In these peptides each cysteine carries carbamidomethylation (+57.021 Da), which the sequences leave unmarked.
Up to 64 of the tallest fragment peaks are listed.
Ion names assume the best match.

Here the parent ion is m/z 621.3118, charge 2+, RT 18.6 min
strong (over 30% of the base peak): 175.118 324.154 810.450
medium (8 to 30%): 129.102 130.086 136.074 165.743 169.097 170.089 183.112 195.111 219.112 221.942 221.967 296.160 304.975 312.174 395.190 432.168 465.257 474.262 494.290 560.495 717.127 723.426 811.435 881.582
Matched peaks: 810.450 y7, 175.118 y1, 474.262 y8++, 432.168 b3, 723.426 y6, 465.257 y8-H2O++, 136.074 immonium Y, 312.174 y2
Peptide call: YMHSAQVIHR, 99%
Calculated mass: 1240.6135 Da
Precursor mass error: -3.6 ppm
Cleavages seen: 5 of 9
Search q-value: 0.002
Protein: Mitogen-activated protein kinase 7 (Mapk7, Q9WVS8)
Protein positions: 172-181
Species: Mus musculus
Order not fixed by the main ion series: Y1-M2, A5-I8

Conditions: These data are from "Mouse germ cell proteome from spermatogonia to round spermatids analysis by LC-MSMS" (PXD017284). Taxonomy: Mus musculus. Sample conditions: material: male germ cells; fraction: fraction 4. The proteins had been digested by trypsin. Instrument and fragmentation method: Q Exactive HF, HCD.